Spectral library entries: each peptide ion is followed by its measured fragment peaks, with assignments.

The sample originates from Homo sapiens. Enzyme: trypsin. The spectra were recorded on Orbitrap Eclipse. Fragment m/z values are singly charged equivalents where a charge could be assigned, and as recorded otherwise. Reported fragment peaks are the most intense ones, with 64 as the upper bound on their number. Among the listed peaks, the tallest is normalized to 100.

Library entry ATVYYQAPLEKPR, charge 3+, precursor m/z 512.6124
[129.10 2]
[136.08 26] = imm. Y
[145.10 8] = a2
[155.08 5] = b2-H2O
[172.11 2] = internal-QA-CO
[173.09 9] = b2
[173.13 6] = internal-TV-CO
[175.12 1] = y1
[178.05 2]
[181.10 4]
[200.10 2] = internal-QA
[201.12 2] = internal-TV
[203.12 2]
[209.13 1]
[215.14 2]
[226.15 1] = internal-KP
[235.14 10] = internal-VY-CO
[246.16 1]
[249.16 3]
[254.15 15] = b3-H2O
[263.14 8] = internal-VY
[272.17 6] = y2
[275.10 2]
[292.13 15] = internal-YQ
[299.14 15] = internal-YY-CO
[327.13 5] = internal-YY
[340.19 1] = internal-PLE
[363.17 7] = internal-YQA
[391.16 1]
[400.27 7] = y3
[426.20 2] = internal-VYY
[455.19 9] = internal-YYQ
[460.77 6] = y8-H2O^2
[468.28 1] = internal-PLEK
[526.23 4] = internal-YYQA
[529.31 7] = y4
[533.23 1]
[580.27 2] = b5-H2O
[597.31 1]
[642.39 5] = y5
[680.30 1]
[722.42 2] = y6-NH3
[739.44 100] = y6
[779.37 1] = b7-H2O
[781.35 3]
[793.46 1] = y7-NH3
[795.40 4]
[810.48 58] = y7
[868.40 1]
[905.34 1]
[921.52 20] = y8-NH3
[938.54 29] = y8
[998.44 2]
[1066.56 6]
[1101.60 39] = y9
[1109.48 1]
[1127.49 2]
[1247.64 2]
[1258.53 3]
[1264.67 33]
[1311.69 3]
[1363.73 9] = y11
[1424.76 1]
[1464.78 2] = y12
Est. probability: 99%

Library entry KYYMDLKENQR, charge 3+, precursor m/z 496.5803
[129.10 81]
[136.08 43] = imm. Y
[153.79 8]
[162.60 9]
[167.92 9]
[167.93 10]
[175.12 63] = y1
[196.05 8]
[210.02 10]
[242.19 10] = internal-LK
[247.14 11]
[267.12 9]
[299.14 21] = internal-YY-CO
[311.16 10]
[327.13 20] = internal-YY
[329.22 9]
[332.51 9]
[337.68 23] = y5^2
[377.94 45]
[385.71 11] = y6-NH3^2
[417.22 12] = y3
[451.73 10] = y7^2
[491.24 17]
[517.26 22] = y8^2
[521.23 15]
[546.26 100] = y4
[674.36 29] = y5
[681.31 11]
[701.29 23] = b5
[787.44 55] = y6
[902.47 24] = y7
[1196.57 54] = y9
[1359.64 74] = y10
Est. probability: 99%